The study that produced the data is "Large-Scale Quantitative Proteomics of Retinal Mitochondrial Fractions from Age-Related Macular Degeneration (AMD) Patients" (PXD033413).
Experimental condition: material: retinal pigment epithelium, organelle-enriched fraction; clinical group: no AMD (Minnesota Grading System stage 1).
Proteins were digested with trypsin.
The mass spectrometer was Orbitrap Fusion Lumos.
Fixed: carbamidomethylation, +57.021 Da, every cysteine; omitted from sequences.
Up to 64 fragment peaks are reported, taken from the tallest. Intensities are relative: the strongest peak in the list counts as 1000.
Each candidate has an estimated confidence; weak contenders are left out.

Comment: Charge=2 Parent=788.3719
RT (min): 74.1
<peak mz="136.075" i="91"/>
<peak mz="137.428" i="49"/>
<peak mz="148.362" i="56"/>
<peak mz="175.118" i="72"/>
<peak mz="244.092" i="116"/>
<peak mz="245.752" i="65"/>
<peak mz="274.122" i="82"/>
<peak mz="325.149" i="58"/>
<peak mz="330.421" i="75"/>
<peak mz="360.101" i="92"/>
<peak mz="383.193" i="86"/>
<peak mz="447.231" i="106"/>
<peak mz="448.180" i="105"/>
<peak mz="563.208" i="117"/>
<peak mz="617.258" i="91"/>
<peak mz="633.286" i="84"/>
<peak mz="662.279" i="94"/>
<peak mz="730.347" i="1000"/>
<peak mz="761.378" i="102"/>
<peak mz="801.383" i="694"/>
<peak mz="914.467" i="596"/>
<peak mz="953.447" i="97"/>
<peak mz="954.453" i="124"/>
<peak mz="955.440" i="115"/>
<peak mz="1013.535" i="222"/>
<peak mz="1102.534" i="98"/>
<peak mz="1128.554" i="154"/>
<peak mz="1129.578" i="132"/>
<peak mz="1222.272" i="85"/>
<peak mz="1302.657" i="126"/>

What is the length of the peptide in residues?
Residues: 16.

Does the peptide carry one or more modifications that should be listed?
None.

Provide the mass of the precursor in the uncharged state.
By the relation M = (m/z − 1.00728) × 2, M is 1574.729 Da.

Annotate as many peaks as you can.
175.118 y1 +R | 447.231 y5 | 730.347 y8 +PGE | 801.383 y9 +A | 914.467 y10 +L | 1013.535 y11 +V | 1128.554 y12 +D | 448.180 b4 | 563.208 b5 +D | 662.279 b6 +V | 244.092 internal QD

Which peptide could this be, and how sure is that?
DGFQDVLAPGEGSAGR
Certainty: 99%
Other candidates: none

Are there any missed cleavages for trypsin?
None.

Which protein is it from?
Patatin-like phospholipase domain-containing protein 6 (PNPLA6, Q8IY17), residues 30 to 45.